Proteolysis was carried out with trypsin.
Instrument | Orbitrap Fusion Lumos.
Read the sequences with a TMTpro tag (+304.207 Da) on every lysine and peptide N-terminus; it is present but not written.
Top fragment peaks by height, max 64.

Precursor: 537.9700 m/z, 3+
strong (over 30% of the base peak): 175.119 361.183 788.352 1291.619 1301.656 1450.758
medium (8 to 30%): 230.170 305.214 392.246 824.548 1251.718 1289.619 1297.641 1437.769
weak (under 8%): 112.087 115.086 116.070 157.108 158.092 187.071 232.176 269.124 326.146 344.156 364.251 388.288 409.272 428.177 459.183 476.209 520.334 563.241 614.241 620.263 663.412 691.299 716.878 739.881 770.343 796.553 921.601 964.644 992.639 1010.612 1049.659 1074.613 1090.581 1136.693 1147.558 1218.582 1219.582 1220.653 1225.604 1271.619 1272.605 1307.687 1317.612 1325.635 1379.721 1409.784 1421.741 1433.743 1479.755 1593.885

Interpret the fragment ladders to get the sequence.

Since the precursor at m/z 537.9700 has charge 3+, its neutral mass is 1610.888 Da.

We read the y series from the C-terminus, starting from water plus a proton (19.018):
y1 175.119: +156.101 = R
y? 361.183: +186.064 = a gap consistent with W, or A + D, or E + G
y? 476.209: +115.026 = D
y? 563.241: +87.032 = S
y? 620.263: +57.022 = G
y? 691.299: +71.036 = A
y? 788.352: +97.053 = P
y? 1220.653: +432.301 = K(+304.21)
Whole peptide (MH+) minus the last y ion: 391.24 = S with the terminal +304.21

The b-ion series, read from the N-terminus, with a start of 1.007 (one proton):
b1 392.246: +391.239 = S with the terminal +304.21
b2 824.548: +432.302 = K(+304.21)
b3 921.601: +97.053 = P
b4 992.639: +71.038 = A
b5 1049.659: +57.020 = G
b6 1136.693: +87.034 = S
b7 1251.718: +115.025 = D
b9 1437.769: +186.051 = a gap consistent with A + D, or E + G
Gap between the last b ion and the whole peptide (MH+, less water): 156.12 = R

From these steps alone: SKPAGSD(186.051 Da)R.

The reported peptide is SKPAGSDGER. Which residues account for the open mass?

186.051 Da is GE, whose residues add up to 186.064.
The whole peptide comes to 1610.887 Da, against 1610.888 measured.

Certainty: 0.99
Matched peaks:
m/z 175.12: y1
m/z 361.18: y3
m/z 476.21: y4
m/z 563.24: y5
m/z 620.26: y6
m/z 691.30: y7
m/z 788.35: y8
m/z 1220.65: y9
m/z 392.25: b1
m/z 824.55: b2
m/z 921.60: b3
m/z 992.64: b4
m/z 1049.66: b5
m/z 1136.69: b6
m/z 1251.72: b7
m/z 1437.77: b9
m/z 157.11: y1-H2O
m/z 158.09: y1-NH3
m/z 344.16: y3-NH3
m/z 459.18: y4-NH3
m/z 770.34: y8-H2O
m/z 364.25: a1
m/z 796.55: a2
m/z 964.64: a4
m/z 1409.78: a9
m/z 187.07: internal-GE
m/z 428.18: internal-PAGSD
m/z 112.09: immonium R-NH3
m/z 305.21: intact tag